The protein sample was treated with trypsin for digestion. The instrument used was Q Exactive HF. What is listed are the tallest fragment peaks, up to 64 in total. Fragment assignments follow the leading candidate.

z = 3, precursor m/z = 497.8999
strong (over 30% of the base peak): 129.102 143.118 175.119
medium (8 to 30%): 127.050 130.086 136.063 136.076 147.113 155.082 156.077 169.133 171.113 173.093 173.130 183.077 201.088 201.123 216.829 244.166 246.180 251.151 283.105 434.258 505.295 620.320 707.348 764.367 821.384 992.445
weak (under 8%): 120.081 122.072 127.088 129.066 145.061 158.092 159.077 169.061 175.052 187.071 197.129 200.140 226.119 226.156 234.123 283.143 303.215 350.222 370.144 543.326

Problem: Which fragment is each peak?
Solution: {"y1": 175.119, "y2": 303.215, "y3": 434.258, "y4": 505.295, "y5": 620.320, "y6": 707.348, "y7": 764.367, "y8": 821.384, "y10": 992.445, "b2": 171.113, "y1-NH3": 158.092, "a2": 143.118, "int(GS-H2O)": 127.050, "int(GS)": 145.061, "int(EG-CO)": 159.077, "int(EG-H2O)": 169.061, "int(EA-CO)": 173.093, "int(EA-H2O)": 183.077, "int(EG)": 187.071, "int(EA)": 201.088}

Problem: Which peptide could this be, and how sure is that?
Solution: GIEAEGNGGSDAMKR
Confidence: high
Alternative assignments: nothing close